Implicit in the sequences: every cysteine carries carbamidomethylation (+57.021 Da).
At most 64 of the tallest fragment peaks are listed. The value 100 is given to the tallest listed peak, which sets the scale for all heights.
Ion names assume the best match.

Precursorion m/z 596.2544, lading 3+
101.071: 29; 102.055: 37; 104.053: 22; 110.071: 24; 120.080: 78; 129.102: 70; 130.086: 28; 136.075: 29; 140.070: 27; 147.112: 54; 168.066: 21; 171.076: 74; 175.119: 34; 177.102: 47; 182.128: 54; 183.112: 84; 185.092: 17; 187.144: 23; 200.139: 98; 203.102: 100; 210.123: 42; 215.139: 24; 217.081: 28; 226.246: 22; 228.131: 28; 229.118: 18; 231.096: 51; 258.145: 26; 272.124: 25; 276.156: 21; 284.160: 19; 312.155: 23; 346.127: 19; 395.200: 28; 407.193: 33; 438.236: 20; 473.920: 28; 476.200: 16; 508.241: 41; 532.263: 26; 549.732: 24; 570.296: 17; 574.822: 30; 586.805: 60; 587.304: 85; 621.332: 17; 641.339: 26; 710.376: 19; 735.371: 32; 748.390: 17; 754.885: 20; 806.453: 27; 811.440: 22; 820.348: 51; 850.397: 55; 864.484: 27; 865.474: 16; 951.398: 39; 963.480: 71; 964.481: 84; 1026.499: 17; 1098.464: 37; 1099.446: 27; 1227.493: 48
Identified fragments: y(1) +R at 175.119 | y(3) +GY at 395.200 | y(4) +H at 532.263 | y(6) +CQ at 820.348 | y(7) +M at 951.398 | y(7)++ at 476.200 | y(8) +F at 1098.464 | y(8)++ at 549.732 | y(9) +E at 1227.493 | b(2) +TE at 231.096 | b(3) +D at 346.127 | a(2) at 203.102 | immonium Q at 101.071 | immonium E at 102.055 | immonium M at 104.053 | immonium H at 110.071 | immonium F at 120.080 | immonium Y at 136.075
Shortlist: {"TEDTIEFMCQHGYR": 0.99}
Modified residues: only the fixed ones
Theoretical neutral mass: 1785.7451 Da
Error: -2.1 ppm
Explained intensity: 29%
Observed mass: 1785.741 Da
Probably co-isolated: QVLDNLTMEK, charge 2, m/z 595.81; its peaks: y(1) at 147.112 | y(2) at 276.156 | y(3) at 407.193 | y(4) at 508.241 | y(6) at 735.371 | y(7) at 850.397 | y(8) at 963.480

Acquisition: Proteins were cut into peptides with trypsin. Spectra were acquired on Orbitrap Exploris 480.